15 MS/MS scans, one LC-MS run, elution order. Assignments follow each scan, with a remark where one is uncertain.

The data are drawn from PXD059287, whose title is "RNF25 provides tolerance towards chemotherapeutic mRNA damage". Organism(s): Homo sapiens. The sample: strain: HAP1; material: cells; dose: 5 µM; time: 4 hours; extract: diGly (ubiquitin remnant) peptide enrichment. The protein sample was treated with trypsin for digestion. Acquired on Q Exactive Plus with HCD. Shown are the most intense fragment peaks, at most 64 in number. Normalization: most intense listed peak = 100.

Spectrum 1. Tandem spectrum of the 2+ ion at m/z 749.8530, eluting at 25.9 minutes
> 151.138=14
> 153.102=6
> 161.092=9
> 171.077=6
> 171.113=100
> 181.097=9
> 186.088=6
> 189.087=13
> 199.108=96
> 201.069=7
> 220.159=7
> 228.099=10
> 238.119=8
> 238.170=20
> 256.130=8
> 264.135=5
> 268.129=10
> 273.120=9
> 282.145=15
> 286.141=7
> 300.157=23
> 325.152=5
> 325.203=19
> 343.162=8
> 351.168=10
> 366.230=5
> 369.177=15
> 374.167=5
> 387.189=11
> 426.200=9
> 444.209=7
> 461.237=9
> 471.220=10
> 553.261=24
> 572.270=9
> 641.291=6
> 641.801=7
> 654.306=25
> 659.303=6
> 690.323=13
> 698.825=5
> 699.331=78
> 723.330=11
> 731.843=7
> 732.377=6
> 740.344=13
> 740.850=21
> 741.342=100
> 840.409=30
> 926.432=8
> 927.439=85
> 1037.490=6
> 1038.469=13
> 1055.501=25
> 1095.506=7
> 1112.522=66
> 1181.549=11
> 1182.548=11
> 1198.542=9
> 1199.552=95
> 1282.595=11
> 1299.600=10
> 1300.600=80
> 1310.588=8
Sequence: TPTSGQSVSTC[+125.0477]SSK[+4.0251]
Probability correct: 0.90
Also possible: none close
Explained peaks: 151.138 = y1, 161.092 = int TS-CO, 171.077 = int TS-H2O, 171.113 = a2, 181.097 = b2-H2O, 186.088 = int GQ, 189.087 = int TS, 199.108 = b2, 220.159 = y2-H2O, 238.170 = y2, 268.129 = int PTS-H2O, 273.120 = int SGQ, 282.145 = b3-H2O, 286.141 = int PTS, 300.157 = b3, 325.203 = y3, 343.162 = int PTSG, 369.177 = b4-H2O, 374.167 = int TSGQ, 387.189 = b4, 426.200 = b5-H2O, 444.209 = b5, 471.220 = int PTSGQ, 553.261 = y4, 572.270 = b6, 641.291 = b7-H2O, 641.801 = y12-H2O++, 654.306 = y5, 659.303 = b7, 690.323 = y13-H2O++, 699.331 = y13++, 723.330 = y6-H2O, 740.850 = p-H2O++, 741.342 = y6, 840.409 = y7, 927.439 = y8, 1037.490 = y9-H2O, 1038.469 = y9-NH3, 1055.501 = y9, 1112.522 = y10, 1181.549 = y11-H2O, 1182.548 = y11-H2O isotope, 1199.552 = y11, 1282.595 = y12-H2O, 1300.600 = y12

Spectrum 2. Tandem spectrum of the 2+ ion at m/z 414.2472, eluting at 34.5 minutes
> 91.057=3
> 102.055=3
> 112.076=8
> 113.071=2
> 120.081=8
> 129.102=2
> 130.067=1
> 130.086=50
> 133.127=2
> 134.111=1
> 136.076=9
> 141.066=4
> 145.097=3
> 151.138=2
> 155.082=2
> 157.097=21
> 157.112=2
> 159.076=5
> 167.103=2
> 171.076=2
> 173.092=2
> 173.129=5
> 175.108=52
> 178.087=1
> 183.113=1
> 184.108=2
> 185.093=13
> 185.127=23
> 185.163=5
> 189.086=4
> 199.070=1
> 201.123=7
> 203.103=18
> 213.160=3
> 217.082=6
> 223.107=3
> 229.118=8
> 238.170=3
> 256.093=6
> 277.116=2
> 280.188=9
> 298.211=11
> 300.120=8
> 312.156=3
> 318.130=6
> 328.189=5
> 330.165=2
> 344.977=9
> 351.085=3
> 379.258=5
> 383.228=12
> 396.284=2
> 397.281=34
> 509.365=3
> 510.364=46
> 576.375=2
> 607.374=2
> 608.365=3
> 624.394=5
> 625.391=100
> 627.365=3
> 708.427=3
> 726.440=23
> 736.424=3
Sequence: TTDIVIR(+10.01)
Probability correct: 0.99
Also possible: none close
Elemental formula: C29[13C]6H64N6[15N]4O12; Residues whose order the peaks leave open: none
Explained peaks: 175.108 = a2, 185.093 = b2-H2O, 185.127 = y1, 189.086 = int TD-CO, 199.070 = int TD-H2O, 201.123 = int DI-CO, 203.103 = b2, 213.160 = int IV, 217.082 = int TD, 229.118 = int DI, 298.211 = y2, 300.120 = b3-H2O, 312.156 = int TDI-H2O, 318.130 = b3, 328.189 = int DIV, 330.165 = int TDI, 397.281 = y3, 510.364 = y4, 608.365 = y5-NH3, 625.391 = y5, 708.427 = y6-H2O, 726.440 = y6

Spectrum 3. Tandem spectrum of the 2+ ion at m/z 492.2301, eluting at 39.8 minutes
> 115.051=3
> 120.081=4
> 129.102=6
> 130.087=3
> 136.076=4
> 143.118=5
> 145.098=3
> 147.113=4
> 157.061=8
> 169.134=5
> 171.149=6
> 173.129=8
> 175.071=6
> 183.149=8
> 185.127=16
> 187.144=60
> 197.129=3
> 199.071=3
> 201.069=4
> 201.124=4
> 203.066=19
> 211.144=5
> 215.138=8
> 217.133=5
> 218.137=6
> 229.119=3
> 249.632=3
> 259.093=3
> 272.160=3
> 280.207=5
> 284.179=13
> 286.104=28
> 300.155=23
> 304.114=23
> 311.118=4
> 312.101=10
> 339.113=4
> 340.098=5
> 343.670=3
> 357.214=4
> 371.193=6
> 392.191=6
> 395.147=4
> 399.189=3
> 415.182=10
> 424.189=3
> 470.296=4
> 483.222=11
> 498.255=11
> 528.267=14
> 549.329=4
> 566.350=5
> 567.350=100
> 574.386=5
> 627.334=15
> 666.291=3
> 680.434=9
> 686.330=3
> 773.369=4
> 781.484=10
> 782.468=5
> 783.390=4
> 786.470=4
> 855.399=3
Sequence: QC[+125.0477]VIDDR[+10.0083]
Probability correct: 0.90
Also possible: none close
Explained peaks: 185.127 = y1, 300.155 = y2, 339.113 = b2-H2O, 340.098 = b2-NH3, 415.182 = y3, 483.222 = p-H2O++, 528.267 = y4, 627.334 = y5, 666.291 = b5-H2O, 855.399 = y6

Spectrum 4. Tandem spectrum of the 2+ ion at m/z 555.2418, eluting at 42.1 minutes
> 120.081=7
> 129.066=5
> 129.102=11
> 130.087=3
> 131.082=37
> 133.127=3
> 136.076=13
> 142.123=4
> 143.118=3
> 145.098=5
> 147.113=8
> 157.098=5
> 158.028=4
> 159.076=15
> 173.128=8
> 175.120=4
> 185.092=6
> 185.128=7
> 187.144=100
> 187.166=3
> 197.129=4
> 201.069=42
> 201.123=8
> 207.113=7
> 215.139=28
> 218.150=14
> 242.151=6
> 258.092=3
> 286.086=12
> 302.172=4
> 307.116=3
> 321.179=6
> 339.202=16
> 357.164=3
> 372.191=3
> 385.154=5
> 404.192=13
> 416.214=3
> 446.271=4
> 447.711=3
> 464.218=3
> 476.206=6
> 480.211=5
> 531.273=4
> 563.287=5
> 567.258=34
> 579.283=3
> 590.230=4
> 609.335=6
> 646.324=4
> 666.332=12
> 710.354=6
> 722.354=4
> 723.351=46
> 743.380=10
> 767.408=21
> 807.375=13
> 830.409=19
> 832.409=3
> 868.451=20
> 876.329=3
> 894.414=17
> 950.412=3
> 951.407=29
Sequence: SAC[+125.0477]GVC[+125.0477]PGR[+10.0083]
Probability correct: 0.90
Also possible: none close
Explained peaks: 131.082 = a2, 159.076 = b2, 185.128 = y1, 242.151 = y2, 339.202 = y3, 385.154 = int C[+125.0477]GV, 476.206 = y7++, 567.258 = y4, 666.332 = y5, 723.351 = y6, 951.407 = y7

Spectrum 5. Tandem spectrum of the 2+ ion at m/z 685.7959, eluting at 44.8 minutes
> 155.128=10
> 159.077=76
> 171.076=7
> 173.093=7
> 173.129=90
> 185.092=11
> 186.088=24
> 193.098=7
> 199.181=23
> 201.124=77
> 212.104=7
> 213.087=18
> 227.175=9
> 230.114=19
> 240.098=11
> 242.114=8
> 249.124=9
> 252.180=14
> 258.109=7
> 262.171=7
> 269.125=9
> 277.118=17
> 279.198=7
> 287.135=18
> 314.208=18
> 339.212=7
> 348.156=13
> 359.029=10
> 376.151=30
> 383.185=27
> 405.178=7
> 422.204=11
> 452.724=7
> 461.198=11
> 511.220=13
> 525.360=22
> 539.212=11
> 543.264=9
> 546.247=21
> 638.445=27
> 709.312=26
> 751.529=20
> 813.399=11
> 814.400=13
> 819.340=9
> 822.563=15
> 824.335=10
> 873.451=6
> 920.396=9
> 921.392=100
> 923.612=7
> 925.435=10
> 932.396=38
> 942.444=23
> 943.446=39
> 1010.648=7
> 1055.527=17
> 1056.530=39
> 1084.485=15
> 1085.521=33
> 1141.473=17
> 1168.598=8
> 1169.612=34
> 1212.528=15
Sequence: SAAGYPDYYC[+125.0477]K[+8.0142]
Probability correct: 0.90
Also possible: none close
Explained peaks: 155.128 = y1, 159.077 = b2, 212.104 = b3-H2O, 230.114 = b3, 269.125 = b4-H2O, 287.135 = b4, 376.151 = int YPD, 383.185 = y2, 461.198 = y6++, 539.212 = int YPDY, 546.247 = y3, 709.312 = y4, 824.335 = y5, 921.392 = y6, 1141.473 = y8

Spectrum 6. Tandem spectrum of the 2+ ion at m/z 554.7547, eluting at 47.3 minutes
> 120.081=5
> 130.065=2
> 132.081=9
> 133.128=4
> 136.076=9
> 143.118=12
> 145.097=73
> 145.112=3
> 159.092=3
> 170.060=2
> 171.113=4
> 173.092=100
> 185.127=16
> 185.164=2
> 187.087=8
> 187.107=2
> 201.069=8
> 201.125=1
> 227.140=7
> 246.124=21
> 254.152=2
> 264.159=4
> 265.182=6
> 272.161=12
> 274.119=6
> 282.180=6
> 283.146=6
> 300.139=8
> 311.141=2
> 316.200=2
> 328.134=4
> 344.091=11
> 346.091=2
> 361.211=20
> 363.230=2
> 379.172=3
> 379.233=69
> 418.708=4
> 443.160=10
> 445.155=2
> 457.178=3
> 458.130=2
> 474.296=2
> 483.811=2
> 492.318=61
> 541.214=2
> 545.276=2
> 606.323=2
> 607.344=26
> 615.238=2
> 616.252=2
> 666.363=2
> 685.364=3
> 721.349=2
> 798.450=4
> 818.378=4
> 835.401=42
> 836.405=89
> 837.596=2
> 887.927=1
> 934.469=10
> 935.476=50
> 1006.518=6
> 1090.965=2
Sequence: SWNDC[+125.0477]LNK[+4.0251]
Probability correct: 0.50
Also possible: none close
Explained peaks: 133.128 = y1-H2O, 159.092 = imm(W), 246.124 = a2, 265.182 = y2, 274.119 = b2, 606.323 = y4, 721.349 = y5, 835.401 = y6

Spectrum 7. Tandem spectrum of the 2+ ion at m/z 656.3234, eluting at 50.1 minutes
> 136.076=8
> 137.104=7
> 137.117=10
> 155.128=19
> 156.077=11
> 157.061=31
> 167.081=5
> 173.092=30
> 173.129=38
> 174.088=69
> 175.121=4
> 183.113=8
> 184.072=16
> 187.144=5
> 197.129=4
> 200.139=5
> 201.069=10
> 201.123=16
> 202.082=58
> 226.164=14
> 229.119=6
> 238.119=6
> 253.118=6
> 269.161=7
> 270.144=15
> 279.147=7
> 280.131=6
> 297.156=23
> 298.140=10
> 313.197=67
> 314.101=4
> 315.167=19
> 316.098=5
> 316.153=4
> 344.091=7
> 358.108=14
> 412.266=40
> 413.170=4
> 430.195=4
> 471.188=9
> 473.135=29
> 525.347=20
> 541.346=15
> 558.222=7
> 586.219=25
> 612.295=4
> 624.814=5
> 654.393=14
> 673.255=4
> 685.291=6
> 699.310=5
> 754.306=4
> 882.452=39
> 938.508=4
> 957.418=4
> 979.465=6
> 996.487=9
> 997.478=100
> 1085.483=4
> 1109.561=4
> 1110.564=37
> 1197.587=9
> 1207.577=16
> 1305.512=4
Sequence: NSLDC[+125.0477]EIVSAK[+8.0142]
Probability correct: 0.90
Also possible: none close
Explained peaks: 137.117 = y1-H2O, 155.128 = y1, 173.129 = int SL-CO, 174.088 = a2, 183.113 = int SL-H2O, 184.072 = b2-H2O, 201.123 = int SL, 202.082 = b2, 226.164 = y2, 229.119 = int LD, 297.156 = b3-H2O, 298.140 = b3-NH3, 313.197 = y3, 315.167 = b3, 316.098 = int DC[+125.0477]-CO, 316.153 = int SLD, 344.091 = int DC[+125.0477], 358.108 = int C[+125.0477]E, 412.266 = y4, 413.170 = b4-NH3, 430.195 = b4, 473.135 = int DC[+125.0477]E, 525.347 = y5, 586.219 = int LDC[+125.0477]E, 654.393 = y6, 882.452 = y7, 979.465 = y8-H2O, 997.478 = y8, 1110.564 = y9, 1197.587 = y10

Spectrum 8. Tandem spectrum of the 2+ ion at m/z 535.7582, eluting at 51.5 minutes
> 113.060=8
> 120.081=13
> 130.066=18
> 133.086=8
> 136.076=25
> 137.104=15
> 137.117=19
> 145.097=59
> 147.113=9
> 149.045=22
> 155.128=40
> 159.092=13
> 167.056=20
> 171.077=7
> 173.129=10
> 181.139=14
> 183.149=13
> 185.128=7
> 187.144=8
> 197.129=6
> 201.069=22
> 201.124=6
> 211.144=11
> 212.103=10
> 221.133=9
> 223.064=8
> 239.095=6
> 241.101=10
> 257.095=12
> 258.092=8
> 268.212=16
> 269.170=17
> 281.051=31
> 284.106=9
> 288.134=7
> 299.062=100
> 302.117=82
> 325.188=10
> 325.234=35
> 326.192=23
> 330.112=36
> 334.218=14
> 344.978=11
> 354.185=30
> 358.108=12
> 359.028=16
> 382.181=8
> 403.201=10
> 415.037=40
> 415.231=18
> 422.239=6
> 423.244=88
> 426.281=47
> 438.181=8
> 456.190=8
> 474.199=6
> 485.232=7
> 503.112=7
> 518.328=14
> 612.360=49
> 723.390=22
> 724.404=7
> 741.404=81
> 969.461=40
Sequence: TC[+125.0477]EWTGLK[+8.0142]
Probability correct: 0.90
Also possible: none close
Explained peaks: 137.117 = y1-H2O, 155.128 = y1, 159.092 = imm(W), 268.212 = y2, 302.117 = a2, 325.234 = y3, 330.112 = b2, 426.281 = y4, 474.199 = int EWTG, 485.232 = y7++, 612.360 = y5, 723.390 = y6-H2O, 741.404 = y6, 969.461 = y7

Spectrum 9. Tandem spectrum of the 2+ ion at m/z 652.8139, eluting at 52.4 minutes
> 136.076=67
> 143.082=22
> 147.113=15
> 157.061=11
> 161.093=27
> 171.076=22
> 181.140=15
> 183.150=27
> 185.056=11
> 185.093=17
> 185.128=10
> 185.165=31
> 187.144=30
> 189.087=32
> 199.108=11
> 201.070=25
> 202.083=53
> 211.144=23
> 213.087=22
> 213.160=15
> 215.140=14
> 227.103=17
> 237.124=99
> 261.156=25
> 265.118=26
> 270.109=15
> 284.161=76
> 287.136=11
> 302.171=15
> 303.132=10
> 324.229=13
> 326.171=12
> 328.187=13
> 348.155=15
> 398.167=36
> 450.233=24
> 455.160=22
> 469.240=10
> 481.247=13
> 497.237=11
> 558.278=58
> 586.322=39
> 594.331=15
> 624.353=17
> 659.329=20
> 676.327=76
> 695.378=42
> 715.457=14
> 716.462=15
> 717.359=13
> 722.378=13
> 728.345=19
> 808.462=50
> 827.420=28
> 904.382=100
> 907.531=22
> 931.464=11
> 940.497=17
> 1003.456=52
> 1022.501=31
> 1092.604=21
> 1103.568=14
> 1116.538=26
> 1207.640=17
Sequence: STLVC[+125.0477]PEC[+125.0477]AK[+4.0251]
Probability correct: 0.75
Also possible: none close
Explained peaks: 161.093 = a2, 171.076 = b2-H2O, 189.087 = b2, 284.161 = b3-H2O, 302.171 = b3, 450.233 = y3, 455.160 = int C[+125.0477]PE, 676.327 = y5, 904.382 = y6, 1003.456 = y7, 1116.538 = y8

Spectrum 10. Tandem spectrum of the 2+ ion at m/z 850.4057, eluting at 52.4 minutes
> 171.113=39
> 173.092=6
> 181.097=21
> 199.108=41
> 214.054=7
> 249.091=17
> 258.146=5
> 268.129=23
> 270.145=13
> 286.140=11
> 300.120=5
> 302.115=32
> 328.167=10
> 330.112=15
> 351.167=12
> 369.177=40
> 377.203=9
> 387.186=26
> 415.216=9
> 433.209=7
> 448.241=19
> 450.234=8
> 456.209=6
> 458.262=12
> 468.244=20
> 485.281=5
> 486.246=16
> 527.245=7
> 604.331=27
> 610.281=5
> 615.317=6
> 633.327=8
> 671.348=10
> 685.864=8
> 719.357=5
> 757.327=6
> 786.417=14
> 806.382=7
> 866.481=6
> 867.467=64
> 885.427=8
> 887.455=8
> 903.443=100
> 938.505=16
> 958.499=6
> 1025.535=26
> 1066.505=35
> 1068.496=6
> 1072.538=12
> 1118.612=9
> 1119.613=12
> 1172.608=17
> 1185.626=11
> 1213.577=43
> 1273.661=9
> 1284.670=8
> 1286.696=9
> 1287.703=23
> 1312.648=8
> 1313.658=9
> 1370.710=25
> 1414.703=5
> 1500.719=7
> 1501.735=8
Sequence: TC[+125.0477]PTFSAPVGESATAK[+8.0142]
Probability correct: 0.90
Also possible: none close
Explained peaks: 268.129 = int VGE-H2O, 286.140 = int VGE, 302.115 = a2, 330.112 = b2, 377.203 = y8-NH3++, 433.209 = int PTFS, 485.281 = y5, 671.348 = y7, 685.864 = y14++, 867.467 = y9, 938.505 = y10, 1025.535 = y11, 1068.496 = b10-H2O, 1172.608 = y12, 1273.661 = y13, 1370.710 = y14

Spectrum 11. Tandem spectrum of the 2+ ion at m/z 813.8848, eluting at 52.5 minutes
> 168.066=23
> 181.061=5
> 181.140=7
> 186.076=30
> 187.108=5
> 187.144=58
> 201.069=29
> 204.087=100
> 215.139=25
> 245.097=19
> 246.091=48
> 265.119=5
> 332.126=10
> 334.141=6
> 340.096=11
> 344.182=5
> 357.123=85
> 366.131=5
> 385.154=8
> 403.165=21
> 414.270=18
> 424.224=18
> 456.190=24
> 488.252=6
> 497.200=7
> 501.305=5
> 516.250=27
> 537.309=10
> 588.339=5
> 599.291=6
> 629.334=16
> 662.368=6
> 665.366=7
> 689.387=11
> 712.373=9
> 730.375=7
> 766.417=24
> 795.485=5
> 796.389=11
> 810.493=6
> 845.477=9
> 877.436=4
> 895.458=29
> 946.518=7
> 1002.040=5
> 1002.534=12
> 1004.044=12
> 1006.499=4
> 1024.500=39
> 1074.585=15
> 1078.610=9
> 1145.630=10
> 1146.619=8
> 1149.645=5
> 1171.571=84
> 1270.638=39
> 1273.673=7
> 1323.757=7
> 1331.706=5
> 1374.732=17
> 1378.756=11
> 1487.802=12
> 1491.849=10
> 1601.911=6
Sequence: C[+125.0477]QVFEETQIGGER[+6.0201]
Probability correct: 0.90
Also possible: none close
Explained peaks: 181.140 = y1, 201.069 = a1, 340.096 = b2-NH3, 357.123 = b2, 424.224 = y4, 456.190 = b3, 537.309 = y5, 665.366 = y6, 766.417 = y7, 895.458 = y8, 1006.499 = y9-H2O, 1024.500 = y9, 1171.571 = y10, 1270.638 = y11

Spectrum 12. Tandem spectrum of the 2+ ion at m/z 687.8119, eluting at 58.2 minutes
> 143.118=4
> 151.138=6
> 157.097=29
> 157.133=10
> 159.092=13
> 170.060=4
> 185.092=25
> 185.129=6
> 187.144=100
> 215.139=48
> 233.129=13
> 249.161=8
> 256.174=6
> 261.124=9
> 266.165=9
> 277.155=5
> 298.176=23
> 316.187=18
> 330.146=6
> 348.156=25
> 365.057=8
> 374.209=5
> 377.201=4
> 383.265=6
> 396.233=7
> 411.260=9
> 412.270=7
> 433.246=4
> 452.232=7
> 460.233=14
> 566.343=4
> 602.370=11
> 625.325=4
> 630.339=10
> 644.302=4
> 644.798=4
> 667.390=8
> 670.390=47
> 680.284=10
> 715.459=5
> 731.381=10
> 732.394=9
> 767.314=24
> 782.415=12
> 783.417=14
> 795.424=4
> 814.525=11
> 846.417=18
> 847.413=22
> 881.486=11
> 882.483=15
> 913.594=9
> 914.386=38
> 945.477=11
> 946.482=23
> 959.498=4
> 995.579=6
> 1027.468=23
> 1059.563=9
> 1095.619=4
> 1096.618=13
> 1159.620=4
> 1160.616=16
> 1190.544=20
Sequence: SPYLFSC[+125.0477]GEDK[+4.0251]
Probability correct: 0.90
Also possible: none close
Explained peaks: 151.138 = y1, 157.097 = a2, 185.092 = b2, 266.165 = y2, 330.146 = b3-H2O, 348.156 = b3, 374.209 = int PYL, 377.201 = y3-H2O, 452.232 = y4, 644.302 = y10++, 644.798 = y10++ isotope, 680.284 = y5, 767.314 = y6, 914.386 = y7, 1027.468 = y8, 1190.544 = y9

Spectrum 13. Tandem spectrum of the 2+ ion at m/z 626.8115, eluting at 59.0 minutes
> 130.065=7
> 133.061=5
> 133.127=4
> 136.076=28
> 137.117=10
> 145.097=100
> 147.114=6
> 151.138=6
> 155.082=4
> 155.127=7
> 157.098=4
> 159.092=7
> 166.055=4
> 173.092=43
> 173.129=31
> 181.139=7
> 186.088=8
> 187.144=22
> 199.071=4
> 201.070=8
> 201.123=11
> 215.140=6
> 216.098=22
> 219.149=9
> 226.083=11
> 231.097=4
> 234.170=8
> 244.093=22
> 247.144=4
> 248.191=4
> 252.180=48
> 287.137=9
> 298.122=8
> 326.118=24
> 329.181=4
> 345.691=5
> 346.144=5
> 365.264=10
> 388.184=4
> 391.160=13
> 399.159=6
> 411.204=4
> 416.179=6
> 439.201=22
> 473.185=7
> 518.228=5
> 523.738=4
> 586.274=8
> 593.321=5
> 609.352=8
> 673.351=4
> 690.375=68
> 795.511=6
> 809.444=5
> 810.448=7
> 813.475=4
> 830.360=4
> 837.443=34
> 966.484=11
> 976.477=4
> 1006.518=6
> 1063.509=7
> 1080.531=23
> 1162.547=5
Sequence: TANEFPC[+125.0477]LPK[+8.0142]
Probability correct: 0.90
Also possible: none close
Explained peaks: 137.117 = y1-H2O, 145.097 = a2, 155.082 = b2-H2O, 155.127 = y1, 173.092 = b2, 186.088 = int AN, 216.098 = int NE-CO, 226.083 = int NE-H2O, 234.170 = y2-H2O, 244.093 = int NE, 252.180 = y2, 287.137 = b3, 298.122 = int PC[+125.0477]-CO, 326.118 = int PC[+125.0477], 345.691 = y5++, 365.264 = y3, 388.184 = a4, 391.160 = int NEF, 416.179 = b4, 439.201 = int PC[+125.0477]L, 473.185 = int FPC[+125.0477], 586.274 = int FPC[+125.0477]L, 593.321 = y4, 673.351 = y5-NH3, 690.375 = y5, 837.443 = y6, 966.484 = y7, 1063.509 = y8-NH3, 1080.531 = y8

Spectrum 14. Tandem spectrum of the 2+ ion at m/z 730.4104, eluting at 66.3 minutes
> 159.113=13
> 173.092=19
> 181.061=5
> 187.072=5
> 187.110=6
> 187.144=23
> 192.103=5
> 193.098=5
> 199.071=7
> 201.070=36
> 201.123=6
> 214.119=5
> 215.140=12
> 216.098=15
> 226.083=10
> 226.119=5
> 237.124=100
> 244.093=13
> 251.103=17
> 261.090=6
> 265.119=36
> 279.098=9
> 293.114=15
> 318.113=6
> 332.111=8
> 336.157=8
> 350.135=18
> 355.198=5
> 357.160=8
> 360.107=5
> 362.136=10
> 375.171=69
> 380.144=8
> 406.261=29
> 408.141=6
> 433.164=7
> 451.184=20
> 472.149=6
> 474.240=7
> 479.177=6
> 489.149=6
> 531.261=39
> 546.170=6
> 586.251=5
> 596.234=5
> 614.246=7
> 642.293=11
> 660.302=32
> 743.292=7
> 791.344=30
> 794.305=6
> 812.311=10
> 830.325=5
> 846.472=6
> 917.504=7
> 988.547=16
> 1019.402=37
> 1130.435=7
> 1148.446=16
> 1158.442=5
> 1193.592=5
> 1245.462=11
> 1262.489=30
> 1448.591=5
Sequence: TALSVAALC[+125.0477]VPASK[+4.0251]
Probability correct: 0.70
Also possible: none close
Explained peaks: 173.092 = b2, 355.198 = b4-H2O, 406.261 = y4, 846.472 = y7, 917.504 = y8, 988.547 = y9

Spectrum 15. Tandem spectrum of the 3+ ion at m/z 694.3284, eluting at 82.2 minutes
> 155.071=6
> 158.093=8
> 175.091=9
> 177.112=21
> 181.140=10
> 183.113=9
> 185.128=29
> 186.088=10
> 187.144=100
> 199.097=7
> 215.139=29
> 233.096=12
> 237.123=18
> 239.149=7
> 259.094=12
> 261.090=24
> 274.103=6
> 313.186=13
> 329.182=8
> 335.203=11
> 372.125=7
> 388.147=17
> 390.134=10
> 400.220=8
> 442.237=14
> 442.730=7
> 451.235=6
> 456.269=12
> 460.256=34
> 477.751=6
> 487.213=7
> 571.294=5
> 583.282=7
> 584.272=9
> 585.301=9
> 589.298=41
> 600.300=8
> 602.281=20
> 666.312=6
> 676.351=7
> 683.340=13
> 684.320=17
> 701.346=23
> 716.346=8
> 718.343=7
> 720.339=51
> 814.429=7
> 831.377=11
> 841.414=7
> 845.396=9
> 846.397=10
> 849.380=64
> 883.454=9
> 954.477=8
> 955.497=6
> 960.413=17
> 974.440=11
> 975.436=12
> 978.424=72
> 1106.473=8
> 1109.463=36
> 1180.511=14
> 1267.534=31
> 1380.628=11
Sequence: TLNASDVLSAMEEMEFQR(+10.01)
Probability correct: 0.99
Also possible: none close
Elemental formula: C80[13C]6H139N19[15N]4O32S2; Residues whose order the peaks leave open: T1-L2, S5-D6
Explained peaks: 158.093 = int NA-CO, 185.128 = y1, 186.088 = int NA, 187.144 = a2, 215.139 = b2, 233.096 = int ME-CO, 259.094 = int EE, 261.090 = int ME, 274.103 = int ASD, 313.186 = y2, 329.182 = b3, 372.125 = int MEE-H2O, 388.147 = int NASD, 390.134 = int MEE, 400.220 = b4, 460.256 = y3, 584.272 = b6-H2O, 589.298 = y4, 602.281 = b6, 683.340 = b7-H2O, 684.320 = b7-NH3, 701.346 = b7, 720.339 = y5, 814.429 = b8, 831.377 = y6-H2O, 849.380 = y6, 883.454 = b9-H2O, 960.413 = y7-H2O, 978.424 = y7, 1109.463 = y8, 1180.511 = y9, 1267.534 = y10, 1380.628 = y11